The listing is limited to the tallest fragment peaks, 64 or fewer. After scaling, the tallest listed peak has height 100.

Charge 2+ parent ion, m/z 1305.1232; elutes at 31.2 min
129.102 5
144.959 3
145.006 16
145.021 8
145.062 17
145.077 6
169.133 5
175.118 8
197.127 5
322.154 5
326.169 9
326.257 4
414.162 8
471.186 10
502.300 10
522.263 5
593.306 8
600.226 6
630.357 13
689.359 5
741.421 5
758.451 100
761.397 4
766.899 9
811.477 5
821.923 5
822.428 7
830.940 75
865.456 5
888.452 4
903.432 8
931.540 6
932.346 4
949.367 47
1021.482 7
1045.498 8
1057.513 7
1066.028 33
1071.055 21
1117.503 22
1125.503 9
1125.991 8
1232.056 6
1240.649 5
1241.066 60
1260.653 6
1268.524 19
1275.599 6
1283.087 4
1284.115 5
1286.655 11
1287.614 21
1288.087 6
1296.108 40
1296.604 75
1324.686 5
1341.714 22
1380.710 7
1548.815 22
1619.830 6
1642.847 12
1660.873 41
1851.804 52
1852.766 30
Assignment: WYEGPGGSDYRPGNTVDRLENVK
Match confidence: fairly high, 90%
Modifications: none
Chemical formula: C114H169N33O38
Calculated mass: 2608.2306 Da
Mass error: +0.5 ppm
Share of listed intensity explained: 58%
Cleavages seen: 7 of 22
Protein match: HEAT repeat-containing protein 1 (PCOR1329_LOCUS39104, A0ABN9THF1)
Neutral mass: 2608.232 Da
Fragment matches: 129.102 is y1-18 | 145.062 is int(GS) | 322.154 is a2 | 414.162 is int(PGGSD) | 741.421 is y6-17 | 758.451 is y6 | 822.428 is y14-17^2 | 830.940 is y14^2 | 888.452 is y15^2 | 949.367 is b9 | 1057.513 is y20-17^2 | 1066.028 is y20^2 | 1125.503 is b20^2 | 1232.056 is b22^2 | 1268.524 is b11 | 1296.108 is precursor-18^2 | 1296.604 is precursor-17^2 | 1324.686 is y12-17 | 1341.714 is y12 | 1642.847 is y14-18 | 1660.873 is y14 | 1851.804 is b17

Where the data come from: The sample material stems from Prorocentrum donghaiense. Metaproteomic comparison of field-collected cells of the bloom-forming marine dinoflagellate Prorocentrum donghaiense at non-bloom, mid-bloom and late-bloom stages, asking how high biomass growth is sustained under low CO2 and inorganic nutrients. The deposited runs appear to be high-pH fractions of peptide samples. Recorded for this sample: material: cells (field phytoplankton); setting: coastal sea, dinoflagellate bloom area; extract: tryptic peptides, high-pH reversed-phase fraction. The digestion used trypsin. Run on Q Exactive HF, fragmented with HCD.